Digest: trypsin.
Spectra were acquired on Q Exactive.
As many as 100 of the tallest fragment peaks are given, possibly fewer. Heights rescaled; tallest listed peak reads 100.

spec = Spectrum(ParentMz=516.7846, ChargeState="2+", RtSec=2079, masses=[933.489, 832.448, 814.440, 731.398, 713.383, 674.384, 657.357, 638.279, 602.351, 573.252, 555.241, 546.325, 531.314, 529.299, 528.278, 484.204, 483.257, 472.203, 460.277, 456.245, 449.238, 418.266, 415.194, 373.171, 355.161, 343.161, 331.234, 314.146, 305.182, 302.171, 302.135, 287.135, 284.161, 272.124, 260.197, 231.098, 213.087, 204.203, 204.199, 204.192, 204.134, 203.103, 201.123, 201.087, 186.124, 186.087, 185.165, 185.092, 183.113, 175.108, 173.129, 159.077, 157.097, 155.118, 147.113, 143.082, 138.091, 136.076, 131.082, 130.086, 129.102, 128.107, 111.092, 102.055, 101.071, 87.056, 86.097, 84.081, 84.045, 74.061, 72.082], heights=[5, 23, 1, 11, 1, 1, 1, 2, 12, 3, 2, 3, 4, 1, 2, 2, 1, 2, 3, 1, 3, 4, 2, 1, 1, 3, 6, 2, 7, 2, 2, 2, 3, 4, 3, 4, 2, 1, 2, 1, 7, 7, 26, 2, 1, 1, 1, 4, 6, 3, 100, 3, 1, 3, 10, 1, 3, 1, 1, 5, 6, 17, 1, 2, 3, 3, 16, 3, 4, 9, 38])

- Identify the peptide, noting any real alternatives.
  VTTEAAEAIK (99%)

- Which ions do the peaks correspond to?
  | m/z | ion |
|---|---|
| 72.082 | immonium V |
| 74.061 | immonium T |
| 84.045 | immonium E-18 |
| 84.081 | immonium K-17 |
| 86.097 | immonium L/I |
| 102.055 | immonium E |
| 129.102 | y1-18 |
| 130.086 | y1-17 |
| 143.082 | internal AA |
| 147.113 | y1 |
| 173.129 | a2 |
| 175.108 | internal TT-28 |
| 183.113 | b2-18 |
| 185.092 | internal TT-18 |
| 201.087 | internal EA |
| 201.123 | b2 |
| 203.103 | internal TT |
| 213.087 | internal TE-18 |
| 231.098 | internal TE |
| 260.197 | y2 |
| 272.124 | internal EAA |
| 284.161 | b3-18 |
| 302.135 | internal TEA |
| 302.171 | b3 |
| 331.234 | y3 |
| 343.161 | internal AAEA |
| 373.171 | internal TEAA |
| 460.277 | y4 |
| 531.314 | y5 |
| 602.351 | y6 |
| 713.383 | y7-18 |
| 731.398 | y7 |
| 832.448 | y8 |
| 933.489 | y9 |

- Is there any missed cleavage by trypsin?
  No, none.

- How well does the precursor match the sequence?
  m/z (calc) = 516.7822; error = +4.6 ppm.